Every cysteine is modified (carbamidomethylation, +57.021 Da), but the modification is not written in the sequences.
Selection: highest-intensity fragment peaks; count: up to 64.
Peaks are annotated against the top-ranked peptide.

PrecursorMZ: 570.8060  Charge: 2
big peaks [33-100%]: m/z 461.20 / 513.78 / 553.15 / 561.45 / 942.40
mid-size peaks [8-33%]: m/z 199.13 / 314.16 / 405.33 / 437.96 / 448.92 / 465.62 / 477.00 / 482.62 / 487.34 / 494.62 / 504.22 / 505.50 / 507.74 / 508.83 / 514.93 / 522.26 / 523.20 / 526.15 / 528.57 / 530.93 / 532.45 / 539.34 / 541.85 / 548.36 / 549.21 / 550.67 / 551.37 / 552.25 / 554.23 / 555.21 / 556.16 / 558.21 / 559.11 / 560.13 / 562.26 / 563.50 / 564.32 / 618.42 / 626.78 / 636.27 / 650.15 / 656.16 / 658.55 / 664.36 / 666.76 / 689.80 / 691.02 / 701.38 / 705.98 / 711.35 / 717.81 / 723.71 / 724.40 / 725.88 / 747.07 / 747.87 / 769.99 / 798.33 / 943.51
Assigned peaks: b2 = 199.13 | b3 = 314.16 | precursor-H2O++ = 561.45 | y6 = 664.36 | y8 = 942.40 | y8 iso1 = 943.51
Peptide: VVDYTGALFR [firm, 98%]
Molecular formula: C53H81N13O15
Error: -0.1 ppm
Bonds covered: 3 of 9
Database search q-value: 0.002
Protein match: DUF1995 domain-containing protein (KP509_04G069900, A0A8T2V0B2)
Protein positions: 303-312
Species: Ceratopteris richardii
Precursor neutral mass: 1139.597 Da
Peptide ends: one end was not made by the enzyme
Stretches of unproven order: T5-R10

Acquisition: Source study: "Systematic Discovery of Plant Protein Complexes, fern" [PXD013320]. Material from Ceratopteris richardii was analysed. Native protein complexes of fern (Ceratopteris richardii) frond extract were separated by size exclusion chromatography to profile co-fractionating proteins. Runs are consecutive fractions of a single separation, with no treatment comparison. Conditions of this sample: run type: fraction series; material: frond extract; extract: native extract, size exclusion chromatography. The protease used was trypsin. Spectrometer: Orbitrap Fusion. The fragment scans are low resolution (about ±0.5 m/z).